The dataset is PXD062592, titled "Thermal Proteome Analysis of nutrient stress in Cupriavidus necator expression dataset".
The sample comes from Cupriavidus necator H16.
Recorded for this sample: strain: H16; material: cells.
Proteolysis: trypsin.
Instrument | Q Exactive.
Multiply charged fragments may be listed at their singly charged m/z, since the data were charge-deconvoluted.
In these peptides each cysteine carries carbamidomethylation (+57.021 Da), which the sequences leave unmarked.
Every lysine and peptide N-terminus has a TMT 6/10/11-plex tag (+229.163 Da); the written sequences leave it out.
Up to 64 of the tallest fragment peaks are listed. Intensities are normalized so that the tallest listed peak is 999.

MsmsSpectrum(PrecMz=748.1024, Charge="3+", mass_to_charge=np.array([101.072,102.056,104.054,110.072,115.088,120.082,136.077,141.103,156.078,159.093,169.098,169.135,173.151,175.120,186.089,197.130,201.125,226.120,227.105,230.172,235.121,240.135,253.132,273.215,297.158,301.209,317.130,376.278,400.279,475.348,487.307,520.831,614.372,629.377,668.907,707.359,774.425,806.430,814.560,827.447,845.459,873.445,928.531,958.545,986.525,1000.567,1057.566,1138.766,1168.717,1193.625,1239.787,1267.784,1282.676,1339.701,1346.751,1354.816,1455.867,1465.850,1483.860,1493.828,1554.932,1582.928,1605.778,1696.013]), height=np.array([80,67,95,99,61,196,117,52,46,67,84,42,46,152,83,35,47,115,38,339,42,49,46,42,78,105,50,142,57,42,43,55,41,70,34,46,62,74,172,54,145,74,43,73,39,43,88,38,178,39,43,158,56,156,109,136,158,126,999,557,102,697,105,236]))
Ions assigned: {"301.21": "b1+ +A", "814.56": "b4+ +GVK", "520.83": "b6++ +PE", "1168.72": "b7+ +Q", "1267.78": "b8+ +V", "1354.82": "b9+ +S", "1483.86": "b10+ +E", "1582.93": "b11+ +V", "1696.01": "b12+ +I", "1057.57": "y10-NH3+", "668.91": "b9-H2O++", "1465.85": "b10-H2O+", "273.22": "a1+", "1239.79": "a8+", "1455.87": "a10+", "1554.93": "a11+", "186.09": "int GQ", "227.11": "int PE", "317.13": "int MGQ", "101.07": "imm(Q)", "102.06": "imm(E)", "104.05": "imm(M)", "230.17": "cleaved tag"}
Proposed peptide: AGVKPEQVSEVIMGQVL
Confidence in the match: 98%
PTMs: only the fixed ones | Molecular formula: C94[13C]8H174N22[15N]2O29S | Theoretical neutral mass: 2241.2808 Da | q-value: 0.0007 | Protein: Acetyl-CoA acetyltransferase (phaA, P14611)